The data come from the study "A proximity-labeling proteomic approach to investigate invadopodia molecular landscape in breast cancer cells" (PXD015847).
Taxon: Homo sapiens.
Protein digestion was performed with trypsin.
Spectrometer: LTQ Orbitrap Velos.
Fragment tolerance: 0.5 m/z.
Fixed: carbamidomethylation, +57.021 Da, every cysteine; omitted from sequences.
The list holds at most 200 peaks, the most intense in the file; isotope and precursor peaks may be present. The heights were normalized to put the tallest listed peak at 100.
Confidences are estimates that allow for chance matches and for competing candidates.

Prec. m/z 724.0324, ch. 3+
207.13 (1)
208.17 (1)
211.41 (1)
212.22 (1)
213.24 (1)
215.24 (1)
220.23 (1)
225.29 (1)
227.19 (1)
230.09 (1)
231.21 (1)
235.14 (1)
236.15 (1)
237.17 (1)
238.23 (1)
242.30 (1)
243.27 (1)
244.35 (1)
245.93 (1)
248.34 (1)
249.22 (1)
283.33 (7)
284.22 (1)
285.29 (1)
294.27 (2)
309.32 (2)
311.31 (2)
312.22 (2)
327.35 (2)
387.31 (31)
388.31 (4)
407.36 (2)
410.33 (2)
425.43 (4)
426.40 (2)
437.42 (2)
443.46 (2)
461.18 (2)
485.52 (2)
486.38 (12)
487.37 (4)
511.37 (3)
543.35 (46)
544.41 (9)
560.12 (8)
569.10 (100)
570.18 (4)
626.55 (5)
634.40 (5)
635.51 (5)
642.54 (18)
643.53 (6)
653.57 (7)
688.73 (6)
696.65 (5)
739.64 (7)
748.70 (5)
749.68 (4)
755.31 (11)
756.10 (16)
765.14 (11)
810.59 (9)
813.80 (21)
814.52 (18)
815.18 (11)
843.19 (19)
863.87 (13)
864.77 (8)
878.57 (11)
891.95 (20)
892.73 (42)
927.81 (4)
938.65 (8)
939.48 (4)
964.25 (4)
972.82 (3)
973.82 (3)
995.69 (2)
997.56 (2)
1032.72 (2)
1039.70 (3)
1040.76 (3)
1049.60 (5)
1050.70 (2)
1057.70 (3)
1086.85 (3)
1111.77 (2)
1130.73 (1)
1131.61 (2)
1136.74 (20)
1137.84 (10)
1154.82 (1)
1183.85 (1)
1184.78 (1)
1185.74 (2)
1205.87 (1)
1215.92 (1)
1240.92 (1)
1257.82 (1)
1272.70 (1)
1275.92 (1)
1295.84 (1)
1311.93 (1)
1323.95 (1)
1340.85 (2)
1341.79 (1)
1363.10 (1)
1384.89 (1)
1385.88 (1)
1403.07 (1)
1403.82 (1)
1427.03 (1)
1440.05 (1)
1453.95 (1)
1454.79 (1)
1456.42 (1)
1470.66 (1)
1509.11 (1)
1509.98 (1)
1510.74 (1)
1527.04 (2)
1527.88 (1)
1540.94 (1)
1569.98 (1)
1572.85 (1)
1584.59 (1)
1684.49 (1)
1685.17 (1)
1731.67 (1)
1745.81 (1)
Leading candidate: EISLPILCNASN(+0.98)GSAVGVPDR
Reliability: 0.95
Other contenders: none close
Mods: deamidation on N12
Calculated monoisotopic mass: 2169.0736 Da
Precursor mass error: +0.8 ppm
Bond coverage: 7 of 20
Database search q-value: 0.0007
Protein: SH3 and PX domain-containing protein 2A (SH3PXD2A, Q5TCZ1)
Residues: 377-397
Organism: Homo sapiens
Measured neutral mass: 2169.075 Da
Stretches of unproven order: E1-L4, P5-I6, L7-A10, S11-A15, P19-R21
Annotation:
m/z 387.31: y3
m/z 486.38: y4
m/z 543.35: y5
m/z 642.54: y6
m/z 443.46: b4
m/z 653.57: b6
m/z 1111.77: b10
m/z 765.14: b15^2
m/z 814.52: b16^2
m/z 843.19: b17^2
m/z 892.73: b18^2
m/z 425.43: b4-H2O
m/z 635.51: b6-H2O
m/z 756.10: b15-H2O^2
m/z 388.31: y3 13C
m/z 487.37: y4 13C
m/z 544.41: y5 13C
m/z 643.53: y6 13C